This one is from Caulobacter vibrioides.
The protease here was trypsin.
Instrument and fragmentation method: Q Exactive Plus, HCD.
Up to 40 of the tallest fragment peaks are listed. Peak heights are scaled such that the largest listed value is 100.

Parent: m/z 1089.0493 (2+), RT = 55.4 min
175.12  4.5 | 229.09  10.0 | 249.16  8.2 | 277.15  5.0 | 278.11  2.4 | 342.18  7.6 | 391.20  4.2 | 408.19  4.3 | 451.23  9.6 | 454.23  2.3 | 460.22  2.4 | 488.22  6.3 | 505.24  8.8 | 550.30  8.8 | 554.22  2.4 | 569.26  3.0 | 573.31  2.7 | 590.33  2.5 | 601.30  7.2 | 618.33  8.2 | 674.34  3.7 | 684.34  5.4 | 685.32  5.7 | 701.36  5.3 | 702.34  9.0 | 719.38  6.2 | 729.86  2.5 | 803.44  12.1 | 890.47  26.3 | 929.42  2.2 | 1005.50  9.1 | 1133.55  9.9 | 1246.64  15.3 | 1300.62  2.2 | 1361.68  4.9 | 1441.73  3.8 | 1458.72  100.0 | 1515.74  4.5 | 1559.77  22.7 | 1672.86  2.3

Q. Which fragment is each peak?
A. 175.12 is y1; 451.23 is y3; 550.30 is y4; 803.44 is y7; 890.47 is y8; 1005.50 is y9; 1133.55 is y10; 1246.64 is y11; 1361.68 is y12; 1458.72 is y13; 729.86 is y13++; 1559.77 is y14; 1672.86 is y15; 277.15 is b2; 391.20 is b3; 505.24 is b4; 618.33 is b5; 719.38 is b6; 488.22 is b4-NH3; 601.30 is b5-NH3; 701.36 is b6-H2O; 702.34 is b6-NH3; 249.16 is a2; 590.33 is a5; 229.09 is NN internal; 278.11 is YN internal; 342.18 is NNL internal; 454.23 is PDLQ internal

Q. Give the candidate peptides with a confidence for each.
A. LYNNLTPDLQDSPGVVFER
Posterior probability: 99%

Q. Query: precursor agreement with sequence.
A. The error is +1.8 ppm relative to the theoretical m/z of 1089.0473.

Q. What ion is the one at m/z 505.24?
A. The ion b4 accounts for m/z 505.24: the first 4 residues (LYNN), charge 1+.